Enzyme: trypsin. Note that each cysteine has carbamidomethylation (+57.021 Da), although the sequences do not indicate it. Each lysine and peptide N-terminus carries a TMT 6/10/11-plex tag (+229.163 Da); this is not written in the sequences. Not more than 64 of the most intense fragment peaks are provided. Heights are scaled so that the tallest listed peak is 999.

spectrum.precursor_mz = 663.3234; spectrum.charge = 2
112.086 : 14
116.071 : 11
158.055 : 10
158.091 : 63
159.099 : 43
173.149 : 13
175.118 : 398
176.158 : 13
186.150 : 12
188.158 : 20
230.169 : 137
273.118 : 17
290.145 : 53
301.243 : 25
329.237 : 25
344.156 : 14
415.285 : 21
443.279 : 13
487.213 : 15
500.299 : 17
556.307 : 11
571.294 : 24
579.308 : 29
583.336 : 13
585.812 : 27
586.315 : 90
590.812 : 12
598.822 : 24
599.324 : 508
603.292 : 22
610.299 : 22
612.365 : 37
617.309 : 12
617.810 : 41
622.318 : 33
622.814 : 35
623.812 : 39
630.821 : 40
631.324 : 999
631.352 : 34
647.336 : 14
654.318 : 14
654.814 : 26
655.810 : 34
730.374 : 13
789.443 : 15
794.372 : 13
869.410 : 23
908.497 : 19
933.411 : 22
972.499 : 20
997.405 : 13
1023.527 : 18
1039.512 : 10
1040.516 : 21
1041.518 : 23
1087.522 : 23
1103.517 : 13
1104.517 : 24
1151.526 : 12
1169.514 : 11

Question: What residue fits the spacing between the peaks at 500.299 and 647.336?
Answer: Gap of 147.037 observed, consistent with residue mass 147.035 for methionine (M) with oxidation.

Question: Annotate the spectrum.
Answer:
175.118  y1
290.145  y2
997.405  y8
329.237  b1
443.279  b2
500.299  b3
647.336  b4
794.372  b5
1151.526  b8
158.091  y1-NH3
273.118  y2-NH3
933.411  y8-CH4SO
583.336  b4-CH4SO
730.374  b5-CH4SO
972.499  b7-CH4SO
1087.522  b8-CH4SO
301.243  a1
415.285  a2
631.324  parent-CH4SO²⁺
654.318  parent-H2O²⁺
112.086  imm(R-NH3)
230.169  intact tag

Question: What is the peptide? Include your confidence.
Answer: {"VNGM[Oxidation]M[Oxidation]IEDR": 0.99}

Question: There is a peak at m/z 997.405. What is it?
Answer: Ion: y8. m/z: 997.405. Corresponds to the last 8 residues (NGMMIEDR), charge 1+.

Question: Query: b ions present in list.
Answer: b1, b2, b3, b4, b5 and b8.